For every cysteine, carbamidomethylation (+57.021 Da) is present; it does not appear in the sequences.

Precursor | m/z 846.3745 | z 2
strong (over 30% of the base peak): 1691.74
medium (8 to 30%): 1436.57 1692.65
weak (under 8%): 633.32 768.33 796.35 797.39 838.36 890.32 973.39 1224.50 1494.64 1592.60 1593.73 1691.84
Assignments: 633.32 [y6], 973.39 [y8 +PY(+79.97)], 1224.50 [y10 +NH], 1436.57 [y12 +PD], 768.33 [y13 2+ +V], 797.39 [prec-H3PO4 2+], 1691.74 [prec]
First choice: GVVPDNHPY(+79.97)CVGAAR
Conf.: good
Chemical formula: C69H107N22O24PS
Share of listed intensity explained: 82%
Bonds covered: 5 of 14
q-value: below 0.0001
From protein: 2-hydroxyacyl-CoA lyase 1 (HACL1, Q9UJ83)
Protein positions: 252-266
Organism: Homo sapiens
Precursor neutral mass: 1690.734 Da

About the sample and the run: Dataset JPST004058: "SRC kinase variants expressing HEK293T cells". The sample analysed here came from Homo sapiens. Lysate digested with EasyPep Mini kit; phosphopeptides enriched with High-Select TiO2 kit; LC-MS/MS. Experimental condition: strain: HEK293T; material: cell lysate; extract: TiO2 phosphopeptide enrichment. Protein digestion was performed with trypsin.